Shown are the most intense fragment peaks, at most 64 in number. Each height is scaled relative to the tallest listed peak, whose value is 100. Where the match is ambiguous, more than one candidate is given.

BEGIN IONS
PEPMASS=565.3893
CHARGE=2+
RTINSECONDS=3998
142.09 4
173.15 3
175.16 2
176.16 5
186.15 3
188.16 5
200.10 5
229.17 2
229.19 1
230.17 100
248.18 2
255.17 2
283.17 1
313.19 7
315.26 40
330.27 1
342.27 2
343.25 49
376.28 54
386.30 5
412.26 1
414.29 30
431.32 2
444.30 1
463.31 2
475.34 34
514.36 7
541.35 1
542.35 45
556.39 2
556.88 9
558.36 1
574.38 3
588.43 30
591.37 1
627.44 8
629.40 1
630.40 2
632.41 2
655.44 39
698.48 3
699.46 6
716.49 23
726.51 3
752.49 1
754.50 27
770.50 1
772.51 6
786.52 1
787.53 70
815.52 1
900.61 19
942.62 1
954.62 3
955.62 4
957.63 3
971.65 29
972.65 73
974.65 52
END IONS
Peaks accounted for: 376.28 [y1 +K[+229.1629]], 475.34 [y2 +V], 588.43 [y3 +L], 716.49 [y5 +AG], 787.53 [y6 +A], 343.25 [b1 +[+229.1629]-L], 414.29 [b2 +A], 542.35 [b4 +AG], 655.44 [b5 +L], 754.50 [b6 +V], 627.44 [y4-H2O], 699.46 [y5-NH3], 770.50 [y6-NH3], 315.26 [a1], 386.30 [a2], 514.36 [a4], 726.51 [a6], 556.39 [p-H2O++], 556.88 [p-NH3++], 200.10 [internal-AAG], 313.19 [internal-AAGL], 230.17 [intact tag]
Rank 1: [+229.1629]-LAAGLVK[+229.1629], probability 0.60; alternatively [+229.1629]-LAAGVLK[+229.1629], probability 0.05
These differ by one swap of neighbours.
Neutral mass: 1128.764 Da

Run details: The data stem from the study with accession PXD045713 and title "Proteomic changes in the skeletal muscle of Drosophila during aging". The material is from Drosophila melanogaster. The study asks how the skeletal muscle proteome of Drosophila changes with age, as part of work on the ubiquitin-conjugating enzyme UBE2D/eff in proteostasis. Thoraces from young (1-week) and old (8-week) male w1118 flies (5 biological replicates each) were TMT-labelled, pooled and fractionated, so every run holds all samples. The sample: run type: fraction series; strain: w1118; material: thorax (skeletal muscle), male; mixed conditions: age 1 week and 8 weeks; fraction: 13. The digesting enzyme was trypsin. Tandem mass spectra were obtained on Orbitrap Fusion by means of HCD fragmentation.